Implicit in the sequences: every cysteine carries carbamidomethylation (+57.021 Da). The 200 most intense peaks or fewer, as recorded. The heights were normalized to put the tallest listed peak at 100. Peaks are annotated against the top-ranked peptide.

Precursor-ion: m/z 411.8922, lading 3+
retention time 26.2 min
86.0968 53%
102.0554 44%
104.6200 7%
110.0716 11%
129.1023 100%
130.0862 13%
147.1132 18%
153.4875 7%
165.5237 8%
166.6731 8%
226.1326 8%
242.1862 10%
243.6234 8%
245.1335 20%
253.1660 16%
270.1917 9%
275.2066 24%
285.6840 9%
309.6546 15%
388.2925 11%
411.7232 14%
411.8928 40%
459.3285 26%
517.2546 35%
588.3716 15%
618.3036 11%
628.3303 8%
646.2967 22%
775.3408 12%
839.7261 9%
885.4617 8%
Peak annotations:
  129.1023 y1-H2O
  86.0968 imm. L/I
  102.0554 imm. E
  411.8928 p 3+
  517.2546 b4
  459.3285 y4
  275.2066 y2
  646.2967 b5
  147.1132 y1
  253.1660 b2-NH3
  588.3716 y5
  130.0862 y1-NH3
  775.3408 b6
  618.3036 a5
  388.2925 y3
  242.1862 internal LK
  270.1917 b2
  285.6840 y5-H2O 2+
Sequence: LRCSEEALKK
Posterior probability: 99%
Modified residues: only the fixed ones
Theoretical neutral mass: 1232.6547 Da
Intensity explained: 78%
Bond coverage: 7 of 9
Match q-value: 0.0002
Neutral mass: 1232.655 Da
Residues the ladder does not order: L1-R2, C3-S4

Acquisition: The study's record names Leishmania tarentolae and Trypanosoma cruzi cruzi. Proteins were subjected to digestion with trypsin. Analysis was carried out on Q Exactive.